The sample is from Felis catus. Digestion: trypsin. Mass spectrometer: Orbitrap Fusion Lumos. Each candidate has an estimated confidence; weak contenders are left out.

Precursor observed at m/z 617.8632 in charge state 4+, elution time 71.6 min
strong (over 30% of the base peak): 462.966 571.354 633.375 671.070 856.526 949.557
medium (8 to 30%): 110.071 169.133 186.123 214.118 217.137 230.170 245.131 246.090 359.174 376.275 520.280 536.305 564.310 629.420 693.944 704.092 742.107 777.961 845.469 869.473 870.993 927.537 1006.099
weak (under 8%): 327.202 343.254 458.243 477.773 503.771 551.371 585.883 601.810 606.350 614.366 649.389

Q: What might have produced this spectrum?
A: IMNVIGEPIDERGPIK[+229.1629]TK[+229.1629] - 99%

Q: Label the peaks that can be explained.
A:
186.123 → internal-NV-CO
214.118 → internal-NV
217.137 → a2
230.170 → intact tag
245.131 → b2
246.090 → internal-MN
327.202 → internal-NVI
359.174 → b3
376.275 → y1
458.243 → b4
462.966 → y8 3+
551.371 → y6 2+
571.354 → y11 3+
614.366 → y12 3+
629.420 → y7 2+
633.375 → y13 3+
671.070 → y14 3+
693.944 → y8 2+
704.092 → y15 3+
742.107 → y16 3+
856.526 → y11 2+
949.557 → y13 2+
1006.099 → y14 2+

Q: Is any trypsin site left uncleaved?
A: The missed-cleavage count is 2, with no cut after R12 and K16.